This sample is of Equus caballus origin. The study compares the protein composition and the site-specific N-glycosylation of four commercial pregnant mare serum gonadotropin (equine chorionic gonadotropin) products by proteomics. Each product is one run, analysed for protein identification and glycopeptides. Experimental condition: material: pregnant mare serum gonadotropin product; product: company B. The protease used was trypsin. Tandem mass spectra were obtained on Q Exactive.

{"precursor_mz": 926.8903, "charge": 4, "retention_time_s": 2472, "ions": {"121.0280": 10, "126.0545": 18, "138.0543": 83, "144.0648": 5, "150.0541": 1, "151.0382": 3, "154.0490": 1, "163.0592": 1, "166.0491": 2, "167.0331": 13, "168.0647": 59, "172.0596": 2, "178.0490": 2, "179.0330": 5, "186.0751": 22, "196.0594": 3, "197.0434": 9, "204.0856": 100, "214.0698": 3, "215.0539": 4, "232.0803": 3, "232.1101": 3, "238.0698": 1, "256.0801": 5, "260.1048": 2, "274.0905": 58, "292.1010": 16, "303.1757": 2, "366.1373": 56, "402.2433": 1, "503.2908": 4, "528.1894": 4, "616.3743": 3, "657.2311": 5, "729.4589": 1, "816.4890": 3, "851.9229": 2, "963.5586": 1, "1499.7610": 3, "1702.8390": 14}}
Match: C[+57.0215]VYN[+2204.7724]FSILTVQR (confidence 90%)
Precursor mass error: -0.2 ppm; Share of listed intensity explained: 84%; Backbone bonds with an ion: 8 of 11; Protein's organism: Equus caballus; Observed mass: 3703.532 Da
Explained peaks: 138.0543 (HexNAc fragment oxonium), 144.0648 (HexNAc fragment oxonium), 168.0647 (HexNAc-2H2O oxonium), 186.0751 (HexNAc-H2O oxonium), 204.0856 (HexNAc oxonium), 232.1101 (a(2)), 260.1048 (b(2)), 274.0905 (NeuAc-H2O oxonium), 292.1010 (NeuAc oxonium), 303.1757 (y(2)), 366.1373 (HexHexNAc oxonium), 402.2433 (y(3)), 503.2908 (y(4)), 528.1894 (Hex2HexNAc oxonium), 616.3743 (y(5)), 657.2311 (HexHexNAcNeuAc oxonium), 729.4589 (y(6)), 816.4890 (y(7)), 851.9229 (Y1^2), 963.5586 (y(8)), 1499.7610 (Y0), 1702.8390 (Y1)